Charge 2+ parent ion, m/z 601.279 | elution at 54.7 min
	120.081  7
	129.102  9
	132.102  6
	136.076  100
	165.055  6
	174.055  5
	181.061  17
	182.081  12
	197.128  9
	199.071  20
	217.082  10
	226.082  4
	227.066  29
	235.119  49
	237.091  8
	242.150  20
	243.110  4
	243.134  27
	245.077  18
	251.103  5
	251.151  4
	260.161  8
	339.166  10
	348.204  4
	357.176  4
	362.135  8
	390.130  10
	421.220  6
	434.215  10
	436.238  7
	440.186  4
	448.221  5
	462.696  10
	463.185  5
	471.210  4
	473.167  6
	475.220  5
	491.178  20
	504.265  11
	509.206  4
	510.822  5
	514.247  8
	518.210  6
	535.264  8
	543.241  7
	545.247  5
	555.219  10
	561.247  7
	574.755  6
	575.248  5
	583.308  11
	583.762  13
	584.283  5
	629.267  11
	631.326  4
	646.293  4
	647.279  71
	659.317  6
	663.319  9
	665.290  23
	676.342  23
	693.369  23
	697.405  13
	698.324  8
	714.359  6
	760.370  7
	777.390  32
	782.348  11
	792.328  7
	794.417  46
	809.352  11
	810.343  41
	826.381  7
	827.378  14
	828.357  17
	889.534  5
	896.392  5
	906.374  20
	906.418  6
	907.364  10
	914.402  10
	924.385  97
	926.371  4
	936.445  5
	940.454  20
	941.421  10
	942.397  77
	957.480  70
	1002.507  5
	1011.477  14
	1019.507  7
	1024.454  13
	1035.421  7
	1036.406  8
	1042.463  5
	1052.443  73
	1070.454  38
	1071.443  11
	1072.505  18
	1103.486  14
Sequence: EDYTRYNQL 99%
Modified residues: none | Calculated monoisotopic mass: 1200.5411 Da | Matched intensity: 63% | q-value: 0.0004 | Protein match: U3 small nucleolar ribonucleoprotein protein IMP3 (IMP3, Q9NV31) | Location: 43-51 | Observed mass: 1200.543 Da
What each peak is:
- y1, 132.102
- y2, 260.161
- y5, 693.369
- y6, 794.417
- y7, 957.480
- y8, 1072.505
- b2, 245.077
- b5, 665.290
- b6, 828.357
- b7, 942.397
- b8, 1070.454
- y2-H2O, 242.150
- y2-NH3, 243.134
- y3-NH3, 357.176
- y5-NH3, 676.342
- y6-NH3, 777.390
- y7-NH3, 940.454
- b2-H2O, 227.066
- b3-H2O, 390.130
- b4-H2O, 491.178
- b5-H2O, 647.279
- b6-H2O, 810.343
- b7-H2O, 924.385
- b7-H2O(2+), 462.696
- b7-NH3(2+), 463.185
- b8-H2O, 1052.443
- a2, 217.082
- a7, 914.402
- a8, 1042.463
- internal NQ, 243.110
- internal YTR, 421.220
- internal RYN, 434.215
- internal TRYN, 535.264
- internal YTRY, 584.283
- immonium Y, 136.076

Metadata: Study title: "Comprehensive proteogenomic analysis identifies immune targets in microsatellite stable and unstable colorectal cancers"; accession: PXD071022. Derived from Homo sapiens. Protease treatment was omitted before the peptides were measured. For these measurements the instrument was Orbitrap Ascend.